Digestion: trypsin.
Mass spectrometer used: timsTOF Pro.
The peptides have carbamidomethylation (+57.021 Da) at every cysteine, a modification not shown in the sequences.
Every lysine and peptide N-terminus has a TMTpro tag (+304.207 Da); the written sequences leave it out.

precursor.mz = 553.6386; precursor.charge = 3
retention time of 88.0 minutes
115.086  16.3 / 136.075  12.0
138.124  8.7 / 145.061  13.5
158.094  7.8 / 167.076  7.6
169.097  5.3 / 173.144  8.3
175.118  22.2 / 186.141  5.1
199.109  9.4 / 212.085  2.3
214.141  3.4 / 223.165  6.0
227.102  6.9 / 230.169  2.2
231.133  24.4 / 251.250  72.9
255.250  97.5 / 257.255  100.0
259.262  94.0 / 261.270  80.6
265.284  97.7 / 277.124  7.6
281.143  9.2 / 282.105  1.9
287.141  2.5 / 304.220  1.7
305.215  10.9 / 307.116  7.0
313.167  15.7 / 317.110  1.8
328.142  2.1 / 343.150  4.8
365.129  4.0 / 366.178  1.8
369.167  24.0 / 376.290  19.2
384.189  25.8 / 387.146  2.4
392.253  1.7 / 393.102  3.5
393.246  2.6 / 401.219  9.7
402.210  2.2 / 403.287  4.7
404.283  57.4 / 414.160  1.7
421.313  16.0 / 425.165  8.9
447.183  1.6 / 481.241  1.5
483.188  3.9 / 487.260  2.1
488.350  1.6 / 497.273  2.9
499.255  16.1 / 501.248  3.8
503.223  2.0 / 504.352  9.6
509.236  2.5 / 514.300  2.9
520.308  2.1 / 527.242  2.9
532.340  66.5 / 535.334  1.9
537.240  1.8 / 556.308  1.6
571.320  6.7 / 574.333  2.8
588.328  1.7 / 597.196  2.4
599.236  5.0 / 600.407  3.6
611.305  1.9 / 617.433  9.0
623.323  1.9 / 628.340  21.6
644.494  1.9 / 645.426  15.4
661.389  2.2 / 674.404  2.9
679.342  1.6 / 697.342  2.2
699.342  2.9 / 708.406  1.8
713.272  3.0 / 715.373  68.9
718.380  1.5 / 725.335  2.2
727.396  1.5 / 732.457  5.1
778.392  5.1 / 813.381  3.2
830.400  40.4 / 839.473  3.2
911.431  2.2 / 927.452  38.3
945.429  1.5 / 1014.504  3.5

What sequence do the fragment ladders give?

Precursor at m/z 553.6386 and 3+, hence neutral mass 1657.894 Da.

The y ladder begins at 19.018 (water plus a proton) and is read from the C-terminus:
y1 175.118: +156.100 = R
y 514.300: +339.182 = a gap (residues unknown)
y 571.320: +57.020 = G
y 628.340: +57.020 = G
y 715.373: +87.033 = S
y 830.400: +115.027 = D
y 927.452: +97.052 = P
Step from the final y ion to the whole peptide (MH+): 731.45 = a gap (residues unknown)

We read the b series from the N-terminus, starting from a proton (1.007):
b1 404.283: +403.276 = V with the terminal +304.21
b2 532.340: +128.057 = Q
b3 645.426: +113.086 = L/I
b4 732.457: +87.031 = S

These steps get as far as VQLSPDSGG<339.182>R, leaving the gaps open. Each L may be isoleucine.

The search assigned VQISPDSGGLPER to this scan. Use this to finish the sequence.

339.182 = LPE (calculated 339.179)
Peptide mass: 1657.896 Da (calculated).

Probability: 0.99
Explained peaks: y1-NH3 at 158.094, y1 at 175.118, cleaved tag at 305.215, internal DSGG at 317.110, a1 at 376.290, y3-NH3 at 384.189, b1 at 404.283, internal PDSGG at 414.160, y4-NH3 at 497.273, y4 at 514.300, internal PDSGGL at 527.242, b2 at 532.340, y5 at 571.320, a3 at 617.433, y6 at 628.340, b3 at 645.426, y7 at 715.373, b4 at 732.457, y8-NH3 at 813.381, y8 at 830.400, y9 at 927.452